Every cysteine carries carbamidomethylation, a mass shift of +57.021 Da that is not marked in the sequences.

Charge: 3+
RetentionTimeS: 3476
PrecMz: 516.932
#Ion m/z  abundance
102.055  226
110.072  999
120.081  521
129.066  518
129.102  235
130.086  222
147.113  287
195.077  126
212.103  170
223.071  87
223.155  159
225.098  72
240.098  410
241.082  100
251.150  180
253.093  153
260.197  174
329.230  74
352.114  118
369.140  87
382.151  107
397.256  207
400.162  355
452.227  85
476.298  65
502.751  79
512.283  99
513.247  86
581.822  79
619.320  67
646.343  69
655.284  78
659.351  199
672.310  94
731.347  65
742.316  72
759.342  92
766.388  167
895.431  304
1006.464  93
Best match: EQEFRSIFDHIK [99%]
PTMs: none
Formula: C70H105N19O21
Calculated monoisotopic mass: 1547.7732 Da
Bond coverage: 7 of 11
Source protein: Bcl-2-associated transcription factor 1 (Bclaf1, Q8K019)
Organism: Mus musculus
Neutral mass: 1547.774 Da
Labelled peaks:
- 110.072: Imm-H
- 120.081: Imm-F
- 240.098: b2-H2O
- 400.162: FDH internal
- 147.113: y1
- 129.102: y1-H2O
- 102.055: a1
- 130.086: y1-NH3
- 397.256: y3
- 659.351: y5
- 251.150: HI internal
- 260.197: y2
- 223.155: HI-CO internal
- 253.093: DH internal
- 241.082: b2-NH3
- 512.283: y4
- 672.310: b5-H2O
- 759.342: b6-H2O
- 369.140: b3-H2O
- 513.247: IFDH internal
- 581.822: y9(2+)
- 225.098: DH-CO internal
- 646.343: y10(2+)

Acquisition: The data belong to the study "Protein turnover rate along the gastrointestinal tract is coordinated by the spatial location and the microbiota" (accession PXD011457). Taxon: Mus musculus. Sample details: fraction: SAX fraction pH 3. Proteins were digested with trypsin. Precursors were fragmented using HCD.